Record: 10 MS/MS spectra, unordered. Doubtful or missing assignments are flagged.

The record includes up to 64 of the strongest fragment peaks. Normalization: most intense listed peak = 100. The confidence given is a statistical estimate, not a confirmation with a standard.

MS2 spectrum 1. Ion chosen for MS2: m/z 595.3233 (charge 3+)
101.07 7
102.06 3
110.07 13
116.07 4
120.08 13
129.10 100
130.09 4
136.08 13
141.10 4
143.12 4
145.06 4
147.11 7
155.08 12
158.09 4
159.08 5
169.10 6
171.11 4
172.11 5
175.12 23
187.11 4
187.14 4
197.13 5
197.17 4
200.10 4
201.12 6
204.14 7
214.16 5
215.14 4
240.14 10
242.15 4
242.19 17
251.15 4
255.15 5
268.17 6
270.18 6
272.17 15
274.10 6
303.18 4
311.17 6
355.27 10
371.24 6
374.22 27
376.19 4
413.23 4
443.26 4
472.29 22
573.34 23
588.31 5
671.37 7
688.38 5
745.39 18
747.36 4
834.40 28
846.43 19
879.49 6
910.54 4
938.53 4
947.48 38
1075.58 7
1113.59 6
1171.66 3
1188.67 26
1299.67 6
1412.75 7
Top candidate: KGEKDIPGLTD[+57.0215]TTVPR
Confidence: more likely than not
Other candidates: none found
Measured neutral mass: 1782.948 Da
Fragment annotation: 102.06 = E immonium | 158.09 = y1-NH3 | 169.10 = b2-NH3 | 175.12 = y1 | 255.15 = y2-NH3 | 268.17 = int(IPG) | 272.17 = y2 | 371.24 = y3 | 413.23 = b8++ | 443.26 = b4 | 472.29 = y4 | 573.34 = y5 | 671.37 = b6 | 745.39 = y6 | 846.43 = y7 | 910.54 = a9 | 938.53 = b9 | 1113.59 = y10

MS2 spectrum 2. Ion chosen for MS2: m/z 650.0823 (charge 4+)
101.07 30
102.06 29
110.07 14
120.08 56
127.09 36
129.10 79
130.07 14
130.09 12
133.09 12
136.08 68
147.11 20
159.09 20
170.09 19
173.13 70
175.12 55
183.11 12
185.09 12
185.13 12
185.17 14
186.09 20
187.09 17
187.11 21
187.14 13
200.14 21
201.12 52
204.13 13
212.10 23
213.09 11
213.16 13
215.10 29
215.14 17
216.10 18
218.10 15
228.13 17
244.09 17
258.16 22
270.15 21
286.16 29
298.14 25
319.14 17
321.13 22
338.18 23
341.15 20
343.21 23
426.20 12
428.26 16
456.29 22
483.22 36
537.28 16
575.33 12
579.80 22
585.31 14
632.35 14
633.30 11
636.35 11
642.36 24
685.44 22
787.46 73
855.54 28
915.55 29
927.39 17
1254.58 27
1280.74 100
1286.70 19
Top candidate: KVWLDPNETNEIANAN[+0.9840]SRQQIR
Confidence: about even
Other candidates: KVWLDPNETNEIAN[+0.9840]ANSRQQIR [less likely]
Positional isomers that this scan does not fully resolve.
Measured neutral mass: 2596.300 Da
Fragment annotation for the leading candidate: 101.07 = Q immonium | 102.06 = E immonium | 159.09 = W immonium | 175.12 = y1 | 579.80 = y10++ | 636.35 = y11++ | 642.36 = b5 | 787.46 = y6

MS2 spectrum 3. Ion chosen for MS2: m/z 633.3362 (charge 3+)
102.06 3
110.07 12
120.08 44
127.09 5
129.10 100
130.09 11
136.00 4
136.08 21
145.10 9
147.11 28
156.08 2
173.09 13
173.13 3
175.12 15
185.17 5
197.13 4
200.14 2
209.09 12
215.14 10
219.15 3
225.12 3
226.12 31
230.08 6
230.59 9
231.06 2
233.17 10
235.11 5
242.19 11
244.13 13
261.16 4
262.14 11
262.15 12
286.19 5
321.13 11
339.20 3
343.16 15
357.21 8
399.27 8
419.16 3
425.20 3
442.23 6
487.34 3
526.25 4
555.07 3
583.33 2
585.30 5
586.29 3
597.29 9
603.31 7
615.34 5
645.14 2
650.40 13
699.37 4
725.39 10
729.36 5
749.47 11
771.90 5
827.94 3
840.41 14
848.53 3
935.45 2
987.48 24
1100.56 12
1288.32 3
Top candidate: DKLNN[+0.9840]LVLFDKATYDK
Confidence: about even
Other candidates: DKLN[+0.9840]NLVLFDKATYDK [about even]
Positional isomers that this scan does not fully resolve.
Measured neutral mass: 1896.987 Da
Fragment annotation for the leading candidate: 120.08 = F immonium | 129.10 = y1-H2O | 130.09 = y1-NH3 | 136.08 = Y immonium | 145.10 = int(AT-CO) | 147.11 = y1 | 173.09 = int(AT) | 200.14 = int(KA) | 226.12 = b2-H2O | 230.08 = int(NN[+0.9840]) | 233.17 = int(LF-CO) | 242.19 = int(KL) | 244.13 = b2 | 261.16 = int(LF) | 262.14 = y2 | 339.20 = b3-H2O | 343.16 = int(LNN[+0.9840]) | 357.21 = b3 | 425.20 = y3 | 442.23 = int(NN[+0.9840]LV) | 526.25 = y4 | 586.29 = b5 | 597.29 = y5 | 699.37 = b6 | 725.39 = y6 | 827.94 = y14++ | 840.41 = y7 | 987.48 = y8 | 1100.56 = y9

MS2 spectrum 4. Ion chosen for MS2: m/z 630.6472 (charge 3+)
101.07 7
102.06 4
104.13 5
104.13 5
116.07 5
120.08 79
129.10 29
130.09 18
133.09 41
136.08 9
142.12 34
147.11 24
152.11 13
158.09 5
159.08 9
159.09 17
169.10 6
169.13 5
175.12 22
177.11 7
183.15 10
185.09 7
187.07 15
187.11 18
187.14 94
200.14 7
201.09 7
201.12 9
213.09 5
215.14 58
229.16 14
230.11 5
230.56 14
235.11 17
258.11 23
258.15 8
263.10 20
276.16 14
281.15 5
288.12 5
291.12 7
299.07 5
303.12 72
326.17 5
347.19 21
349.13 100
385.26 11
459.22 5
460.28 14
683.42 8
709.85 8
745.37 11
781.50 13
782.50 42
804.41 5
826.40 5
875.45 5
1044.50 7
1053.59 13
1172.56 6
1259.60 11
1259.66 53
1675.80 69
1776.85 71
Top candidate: ITGEAFVQFASQELAEK with a sodium ion in place of a proton (+21.982 Da); the site is not settled
Confidence: highly likely
Other candidates: none found
Measured neutral mass: 1888.920 Da
Fragment annotation: 101.07 = Q immonium | 102.06 = E immonium | 120.08 = F immonium | 129.10 = y1-H2O | 130.09 = y1-NH3 | 147.11 = y1 | 187.14 = a2 | 215.14 = b2 | 258.11 = int(GEA) | 258.15 = y2-H2O | 276.16 = y2 | 288.12 = int(TGE) | 347.19 = y3 | 460.28 = y4 | 709.85 = y12++ | 745.37 = y13++ | 826.40 = y7 | 1044.50 = y9 | 1172.56 = y10 | 1675.80 = y15 | 1776.85 = y16

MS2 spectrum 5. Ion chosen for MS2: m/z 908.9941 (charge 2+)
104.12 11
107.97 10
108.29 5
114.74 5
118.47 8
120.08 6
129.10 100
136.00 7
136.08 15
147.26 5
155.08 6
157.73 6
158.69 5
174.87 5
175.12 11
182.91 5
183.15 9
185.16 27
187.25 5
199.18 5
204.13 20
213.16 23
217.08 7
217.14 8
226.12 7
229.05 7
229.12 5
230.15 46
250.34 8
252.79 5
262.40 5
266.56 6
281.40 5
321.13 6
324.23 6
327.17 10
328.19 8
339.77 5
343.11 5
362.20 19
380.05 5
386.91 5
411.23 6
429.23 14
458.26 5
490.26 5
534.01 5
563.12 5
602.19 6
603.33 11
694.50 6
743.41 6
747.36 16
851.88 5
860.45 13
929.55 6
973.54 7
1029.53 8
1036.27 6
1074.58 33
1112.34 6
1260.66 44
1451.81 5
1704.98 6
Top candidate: no confident match
Measured neutral mass: 1815.974 Da

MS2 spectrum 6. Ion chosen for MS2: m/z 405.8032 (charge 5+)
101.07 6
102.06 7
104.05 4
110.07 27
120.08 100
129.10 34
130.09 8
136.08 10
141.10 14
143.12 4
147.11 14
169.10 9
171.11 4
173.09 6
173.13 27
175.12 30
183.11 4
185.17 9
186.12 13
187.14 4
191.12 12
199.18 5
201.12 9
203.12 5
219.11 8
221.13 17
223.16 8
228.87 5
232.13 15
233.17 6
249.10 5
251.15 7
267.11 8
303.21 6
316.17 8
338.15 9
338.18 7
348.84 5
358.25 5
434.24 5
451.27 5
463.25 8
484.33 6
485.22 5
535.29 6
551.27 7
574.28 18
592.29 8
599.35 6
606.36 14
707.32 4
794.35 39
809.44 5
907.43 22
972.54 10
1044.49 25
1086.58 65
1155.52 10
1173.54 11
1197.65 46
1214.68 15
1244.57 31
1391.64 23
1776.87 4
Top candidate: [+57.0215]-TFKTVFAEHISDEC[+57.0215]KR
Confidence: about even
Other candidates: TFK[+57.0215]TVFAEHISDEC[+57.0215]KR [less likely]
Positional isomers that this scan does not fully resolve.
Measured neutral mass: 2023.980 Da
Fragment annotation for the leading candidate: 102.06 = E immonium | 110.07 = H immonium | 120.08 = F immonium | 173.13 = int(TV-CO) | 175.12 = y1 | 183.11 = int(TV-H2O) | 191.12 = int(FA-CO) | 201.12 = int(TV) | 219.11 = int(FA) | 223.16 = int(HI-CO) | 232.13 = y3++ | 249.10 = int(EH-H2O) | 251.15 = int(HI) | 267.11 = int(EH) | 303.21 = y2 | 338.15 = int(AEH) | 338.18 = int(HIS) | 348.84 = y8+++ | 434.24 = b3 | 463.25 = y3 | 485.22 = int(FAEH) | 535.29 = b4 | 551.27 = b9-NH3++ | 574.28 = y4-H2O | 592.29 = y4 | 707.32 = y5 | 794.35 = y6 | 907.43 = y7 | 1044.49 = y8 | 1155.52 = y9-H2O | 1173.54 = y9 | 1244.57 = y10 | 1391.64 = y11

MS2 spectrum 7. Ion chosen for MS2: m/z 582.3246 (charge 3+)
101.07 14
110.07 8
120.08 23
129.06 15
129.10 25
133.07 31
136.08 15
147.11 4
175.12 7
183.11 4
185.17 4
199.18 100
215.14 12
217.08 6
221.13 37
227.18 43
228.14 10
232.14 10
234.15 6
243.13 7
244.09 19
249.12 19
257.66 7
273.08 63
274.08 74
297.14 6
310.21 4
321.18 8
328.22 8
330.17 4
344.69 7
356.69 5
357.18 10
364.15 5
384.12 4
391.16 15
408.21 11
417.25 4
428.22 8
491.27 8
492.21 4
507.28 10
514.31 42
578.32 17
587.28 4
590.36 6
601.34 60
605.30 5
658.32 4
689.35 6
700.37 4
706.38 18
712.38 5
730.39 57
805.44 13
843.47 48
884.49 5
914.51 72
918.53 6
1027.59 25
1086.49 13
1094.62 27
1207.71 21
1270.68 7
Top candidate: ILTFDQLALESPK[+57.0215]GR
Confidence: more likely than not
Other candidates: none found
Measured neutral mass: 1743.952 Da
Fragment annotation: 101.07 = Q immonium | 120.08 = F immonium | 175.12 = y1 | 199.18 = a2 | 215.14 = int(LT) | 217.08 = int(ES) | 221.13 = int(TF-CO) | 227.18 = b2 | 232.14 = y2 | 243.13 = int(LE) | 244.09 = int(DQ) | 249.12 = int(TF) | 257.66 = y4++ | 310.21 = b3-H2O | 328.22 = b3 | 330.17 = int(LES) | 356.69 = y6-H2O++ | 357.18 = int(DQL) | 364.15 = int(TFD) | 391.16 = int(FDQ) | 428.22 = int(DQLA) | 492.21 = int(TFDQ) | 514.31 = y4 | 601.34 = y5 | 700.37 = b6-H2O | 712.38 = y6-H2O | 730.39 = y6 | 843.47 = y7 | 884.49 = b8-H2O | 914.51 = y8 | 1027.59 = y9 | 1270.68 = y11

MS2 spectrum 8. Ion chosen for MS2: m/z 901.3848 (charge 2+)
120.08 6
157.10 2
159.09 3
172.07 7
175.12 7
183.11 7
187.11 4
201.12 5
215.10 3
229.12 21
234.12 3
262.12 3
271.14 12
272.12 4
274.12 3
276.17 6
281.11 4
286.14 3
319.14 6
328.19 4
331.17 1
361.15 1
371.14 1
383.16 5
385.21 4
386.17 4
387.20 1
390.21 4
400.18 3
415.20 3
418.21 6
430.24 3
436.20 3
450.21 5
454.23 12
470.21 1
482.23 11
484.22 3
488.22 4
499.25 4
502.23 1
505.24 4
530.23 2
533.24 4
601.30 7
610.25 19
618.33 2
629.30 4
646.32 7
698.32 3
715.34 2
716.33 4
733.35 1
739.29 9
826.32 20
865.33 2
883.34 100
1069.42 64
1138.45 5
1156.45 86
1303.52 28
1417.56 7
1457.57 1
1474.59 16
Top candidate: LDVGNFSWGSEC[+57.0215]C[+71.0371]TR
Confidence: highly likely
Other candidates: none found
Intensity explained: 86%
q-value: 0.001
Measured neutral mass: 1800.755 Da
Fragment annotation: 120.08 = F immonium | 157.10 = int(VG) | 159.09 = W immonium | 172.07 = int(GN) | 175.12 = y1 | 187.11 = int(DV-CO) | 201.12 = a2 | 215.10 = int(DV) | 229.12 = b2 | 234.12 = int(NF-CO) | 262.12 = int(NF) | 271.14 = int(VGN) | 272.12 = int(DVG) | 274.12 = int(SW) | 276.17 = y2 | 319.14 = int(GNF) | 328.19 = b3 | 385.21 = b4 | 386.17 = int(DVGN) | 418.21 = int(VGNF) | 450.21 = y3 | 482.23 = b5-NH3 | 499.25 = b5 | 610.25 = y4 | 618.33 = a6 | 629.30 = b6-NH3 | 646.32 = b6 | 715.34 = b7-H2O | 716.33 = b7-NH3 | 733.35 = b7 | 739.29 = y5 | 826.32 = y6 | 865.33 = y7-H2O | 883.34 = y7 | 1069.42 = y8 | 1138.45 = y9-H2O | 1156.45 = y9 | 1303.52 = y10 | 1417.56 = y11 | 1457.57 = y12-NH3 | 1474.59 = y12

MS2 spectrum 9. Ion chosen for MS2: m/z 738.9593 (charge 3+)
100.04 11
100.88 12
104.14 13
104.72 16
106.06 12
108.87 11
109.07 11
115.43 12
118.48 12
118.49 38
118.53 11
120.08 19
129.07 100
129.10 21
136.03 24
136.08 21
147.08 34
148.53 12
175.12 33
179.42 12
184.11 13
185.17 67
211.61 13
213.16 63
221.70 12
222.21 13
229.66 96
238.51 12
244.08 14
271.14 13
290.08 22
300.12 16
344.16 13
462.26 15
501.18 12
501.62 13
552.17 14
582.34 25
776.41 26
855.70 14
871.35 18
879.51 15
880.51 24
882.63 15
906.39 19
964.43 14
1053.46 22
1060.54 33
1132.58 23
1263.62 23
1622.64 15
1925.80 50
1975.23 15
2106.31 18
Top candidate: EC[+57.0215]PSDEC[+57.0215]GAGVFMGSH[+57.0215]FDR
Confidence: less likely
Other candidates: EC[+57.0215]PSDEC[+57.0215]GAGVFMGSHFD[+57.0215]R [less likely]
Positional isomers that this scan does not fully resolve.
Measured neutral mass: 2213.856 Da
Fragment annotation for the leading candidate: 120.08 = F immonium | 175.12 = y1 | 290.08 = b2 | 871.35 = y15++ | 906.39 = y7 | 1053.46 = y8 | 1925.80 = y17

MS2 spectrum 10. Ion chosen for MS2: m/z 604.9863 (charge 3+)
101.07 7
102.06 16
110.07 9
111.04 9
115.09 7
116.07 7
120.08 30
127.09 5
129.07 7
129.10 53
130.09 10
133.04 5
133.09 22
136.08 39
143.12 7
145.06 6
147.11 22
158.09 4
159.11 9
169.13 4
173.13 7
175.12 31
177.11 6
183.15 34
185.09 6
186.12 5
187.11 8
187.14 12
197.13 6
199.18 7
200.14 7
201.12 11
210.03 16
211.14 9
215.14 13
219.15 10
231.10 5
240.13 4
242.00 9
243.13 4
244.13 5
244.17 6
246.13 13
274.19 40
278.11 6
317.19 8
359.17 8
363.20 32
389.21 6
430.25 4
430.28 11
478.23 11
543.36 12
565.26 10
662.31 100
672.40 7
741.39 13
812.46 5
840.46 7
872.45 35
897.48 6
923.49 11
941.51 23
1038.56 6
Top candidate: IGRIED[+57.0215]VTPIPSDSTR
Confidence: about even
Other candidates: IGRIE[+57.0215]DVTPIPSDSTR [less likely]; [+57.0215]-IGRIEDVTPIPSDSTR [less likely]
Positional isomers that this scan does not fully resolve.
Measured neutral mass: 1811.937 Da
Fragment annotation for the leading candidate: 102.06 = E immonium | 143.12 = a2 | 158.09 = y1-NH3 | 175.12 = y1 | 363.20 = y3 | 478.23 = y4 | 565.26 = y5 | 662.31 = y6 | 741.39 = b6 | 812.46 = a7 | 840.46 = b7 | 872.45 = y8 | 923.49 = b8-H2O | 941.51 = b8 | 1038.56 = b9

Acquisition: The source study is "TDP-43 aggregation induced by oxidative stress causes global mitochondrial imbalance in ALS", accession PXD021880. Organism: Mus musculus. The sample was digested using trypsin. Instrument of acquisition: Q Exactive HF. Charge deconvolution was applied to those fragments whose charge was readable.